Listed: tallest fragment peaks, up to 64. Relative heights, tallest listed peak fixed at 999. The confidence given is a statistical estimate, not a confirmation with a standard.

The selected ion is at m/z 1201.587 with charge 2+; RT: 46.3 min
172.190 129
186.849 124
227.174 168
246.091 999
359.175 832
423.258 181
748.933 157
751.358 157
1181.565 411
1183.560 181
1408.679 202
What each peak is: 423.258 [y3], 1181.565 [y9], 1408.679 [y11], 246.091 [b2], 359.175 [b3], 227.174 [IL internal]
Suggested sequence: MNILYDIMNIC[Carbamidomethyl]QENNILYK (90%)
PTMs: carbamidomethylation on C11; Theoretical neutral mass: 2401.1480 Da; Share of listed intensity explained: 79%; Backbone bonds with an ion: 5 of 18; Observed mass: 2401.159 Da; Order not shown by the fragments: M1-N2, L4-M8, N9-I10, C11-I16, L17-K19

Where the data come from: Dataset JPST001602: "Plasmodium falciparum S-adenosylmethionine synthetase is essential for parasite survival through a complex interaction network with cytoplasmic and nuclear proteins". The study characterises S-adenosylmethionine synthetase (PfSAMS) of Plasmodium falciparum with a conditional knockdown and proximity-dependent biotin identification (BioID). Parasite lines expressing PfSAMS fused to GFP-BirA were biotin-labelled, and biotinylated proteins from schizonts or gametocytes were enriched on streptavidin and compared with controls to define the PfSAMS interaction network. The sample: organism: Plasmodium falciparum; strain: NF54; extract: streptavidin pull-down of biotinylated proteins; method: nanoLC-MS/MS Orbitrap Exploris 480 DDA positive mode. Proteolysis: trypsin. The spectra were recorded with HCD fragmentation.